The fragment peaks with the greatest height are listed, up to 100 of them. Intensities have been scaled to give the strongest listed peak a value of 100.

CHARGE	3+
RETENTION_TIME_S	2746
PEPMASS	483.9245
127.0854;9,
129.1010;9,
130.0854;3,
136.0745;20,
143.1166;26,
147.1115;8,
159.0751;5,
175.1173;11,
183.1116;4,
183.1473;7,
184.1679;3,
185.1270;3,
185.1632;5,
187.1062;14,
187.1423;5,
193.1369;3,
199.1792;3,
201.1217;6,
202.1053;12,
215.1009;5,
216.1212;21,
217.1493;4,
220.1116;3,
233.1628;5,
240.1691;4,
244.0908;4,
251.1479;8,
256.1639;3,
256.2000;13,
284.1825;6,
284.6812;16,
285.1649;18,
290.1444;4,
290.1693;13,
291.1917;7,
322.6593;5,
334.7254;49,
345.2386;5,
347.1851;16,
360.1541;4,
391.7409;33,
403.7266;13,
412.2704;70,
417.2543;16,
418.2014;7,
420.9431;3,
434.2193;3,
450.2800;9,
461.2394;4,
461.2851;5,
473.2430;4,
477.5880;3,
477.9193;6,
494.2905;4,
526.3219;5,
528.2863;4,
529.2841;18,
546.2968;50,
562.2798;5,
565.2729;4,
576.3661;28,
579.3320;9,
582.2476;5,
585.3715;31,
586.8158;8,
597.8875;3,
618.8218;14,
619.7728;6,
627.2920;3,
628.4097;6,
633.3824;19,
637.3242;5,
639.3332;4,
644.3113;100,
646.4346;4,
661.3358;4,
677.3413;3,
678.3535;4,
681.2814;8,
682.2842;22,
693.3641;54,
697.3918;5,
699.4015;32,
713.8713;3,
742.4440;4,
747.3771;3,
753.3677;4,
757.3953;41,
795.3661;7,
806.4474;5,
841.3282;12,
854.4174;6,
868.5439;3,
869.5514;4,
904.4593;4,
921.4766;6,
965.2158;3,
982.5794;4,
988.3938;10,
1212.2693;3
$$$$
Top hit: (cam)-RAPFDLFENRK
Estimated probability: 80%
Peak labels: 644.3113 = b5+; 693.3641 = y5+; 546.2968 = y4+; 757.3953 = b6+; 285.1649 = b2+; 529.2841 = b4+; 347.1851 = y5++; 417.2543 = y3+; 618.8218 = y10++; 403.7266 = y6++; 129.1010 = y1-H2O+; 147.1115 = y1+; 921.4766 = y7+; 477.9193 = precursor-H2O+++; 322.6593 = b5++; 806.4474 = y6+; 528.2863 = y4-H2O+; 461.2394 = y7++; 360.1541 = internal PFD; 565.2729 = b9-H2O++; 904.4593 = b7+; 130.0854 = y1-NH3+

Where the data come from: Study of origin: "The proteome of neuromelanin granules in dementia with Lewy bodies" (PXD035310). The sample analysed here came from Homo sapiens. Proteolysis was carried out with trypsin. Instrument: Orbitrap Fusion Lumos; fragmentation: HCD.